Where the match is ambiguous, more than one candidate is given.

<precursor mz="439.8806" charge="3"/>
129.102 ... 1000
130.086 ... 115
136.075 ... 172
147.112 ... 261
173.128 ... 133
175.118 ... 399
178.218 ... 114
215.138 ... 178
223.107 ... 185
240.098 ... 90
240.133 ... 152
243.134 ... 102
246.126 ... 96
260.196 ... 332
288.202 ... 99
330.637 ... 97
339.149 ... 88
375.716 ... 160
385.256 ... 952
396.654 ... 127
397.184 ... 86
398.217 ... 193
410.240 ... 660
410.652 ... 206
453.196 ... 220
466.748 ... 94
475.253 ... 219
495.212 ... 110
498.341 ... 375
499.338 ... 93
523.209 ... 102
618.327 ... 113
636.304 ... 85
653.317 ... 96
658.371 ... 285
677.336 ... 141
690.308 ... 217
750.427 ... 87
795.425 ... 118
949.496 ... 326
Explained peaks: y1 +R 175.118, y2 +L 288.202, y3 +P 385.256, y4 +I 498.341, y5 +C(+57.02) 658.371, y6 +H 795.425, y6²⁺ 398.217, y7²⁺ +H 466.748, b4 523.209, b5²⁺ +H 330.637, b6²⁺ +C(+57.02) 410.652, a4 495.212
Peptide matches:
* C(+57.02)KN(-17.03)HHC(+57.02)IPLR, probability 70%
* something unlisted, probability 30%
Precursor neutral mass: 1316.620 Da

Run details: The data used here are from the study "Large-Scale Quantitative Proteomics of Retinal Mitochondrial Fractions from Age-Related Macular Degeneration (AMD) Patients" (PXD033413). Source organism: Homo sapiens. Sample conditions: material: retinal pigment epithelium, organelle-enriched fraction; clinical group: no AMD (Minnesota Grading System stage 1). The protease used was trypsin. MS/MS acquired on Orbitrap Fusion Lumos.